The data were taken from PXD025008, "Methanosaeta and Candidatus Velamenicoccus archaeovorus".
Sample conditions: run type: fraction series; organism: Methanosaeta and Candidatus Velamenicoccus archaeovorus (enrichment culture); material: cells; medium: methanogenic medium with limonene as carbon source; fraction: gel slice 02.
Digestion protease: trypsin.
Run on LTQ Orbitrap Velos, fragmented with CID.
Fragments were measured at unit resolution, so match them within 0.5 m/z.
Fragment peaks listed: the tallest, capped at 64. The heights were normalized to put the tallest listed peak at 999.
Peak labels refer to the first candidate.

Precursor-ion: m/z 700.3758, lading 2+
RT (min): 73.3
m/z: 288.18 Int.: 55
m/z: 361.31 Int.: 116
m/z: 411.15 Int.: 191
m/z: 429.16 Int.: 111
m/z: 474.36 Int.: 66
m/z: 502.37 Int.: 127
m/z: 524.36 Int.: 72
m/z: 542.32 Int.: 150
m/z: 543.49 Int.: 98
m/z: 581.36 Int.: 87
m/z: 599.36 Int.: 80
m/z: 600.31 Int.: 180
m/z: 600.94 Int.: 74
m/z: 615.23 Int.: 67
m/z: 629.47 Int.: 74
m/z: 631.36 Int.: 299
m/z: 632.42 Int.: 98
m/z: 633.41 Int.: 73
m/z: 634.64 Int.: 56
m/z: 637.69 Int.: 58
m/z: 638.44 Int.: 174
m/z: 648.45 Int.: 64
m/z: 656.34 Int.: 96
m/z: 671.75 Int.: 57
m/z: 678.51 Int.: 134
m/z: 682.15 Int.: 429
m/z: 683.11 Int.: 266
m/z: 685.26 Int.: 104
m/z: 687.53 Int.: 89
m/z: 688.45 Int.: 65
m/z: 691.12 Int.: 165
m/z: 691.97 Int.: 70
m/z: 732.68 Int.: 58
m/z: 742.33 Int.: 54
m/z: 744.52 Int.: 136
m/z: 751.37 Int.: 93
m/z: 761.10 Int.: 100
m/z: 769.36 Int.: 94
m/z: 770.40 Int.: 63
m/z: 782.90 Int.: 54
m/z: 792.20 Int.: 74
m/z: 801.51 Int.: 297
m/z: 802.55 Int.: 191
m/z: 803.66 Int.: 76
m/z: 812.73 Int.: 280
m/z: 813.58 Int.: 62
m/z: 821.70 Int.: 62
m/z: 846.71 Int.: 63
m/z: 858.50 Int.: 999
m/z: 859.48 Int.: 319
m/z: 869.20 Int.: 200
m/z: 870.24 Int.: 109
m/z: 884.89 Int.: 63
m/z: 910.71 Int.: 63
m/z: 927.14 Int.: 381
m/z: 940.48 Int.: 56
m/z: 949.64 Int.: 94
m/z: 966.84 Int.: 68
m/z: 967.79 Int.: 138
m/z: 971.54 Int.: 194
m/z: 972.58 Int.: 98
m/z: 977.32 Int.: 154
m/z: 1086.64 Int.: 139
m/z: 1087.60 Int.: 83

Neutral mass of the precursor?
1398.737 Da, calculated as (m/z − 1.00728) × 2.

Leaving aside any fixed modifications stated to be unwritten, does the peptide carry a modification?
No reportable modification.

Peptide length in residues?
A total of 13 residues.

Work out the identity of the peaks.
288.18 y2 +LR
502.37 y4 +DV
631.36 y5 +E
744.52 y6 +L
801.51 y7 +G
858.50 y8 +G
971.54 y9 +L
1086.64 y10 +D
600.31 y11(2+) +L
429.16 b4
542.32 b5 +L
599.36 b6 +G
656.34 b7 +G
769.36 b8 +L
411.15 b4-H2O
524.36 b5-H2O
581.36 b6-H2O
638.44 b7-H2O
751.37 b8-H2O
632.42 y5 isotope
802.55 y7 isotope
859.48 y8 isotope
972.58 y9 isotope
1087.60 y10 isotope

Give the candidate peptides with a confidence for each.
#1 EALDLGGLEDVLR	99%

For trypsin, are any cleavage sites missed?
Count: 0.

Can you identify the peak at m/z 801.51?
The signal at m/z 801.51 is annotated y7: the last 7 residues (GLEDVLR), charge 1+.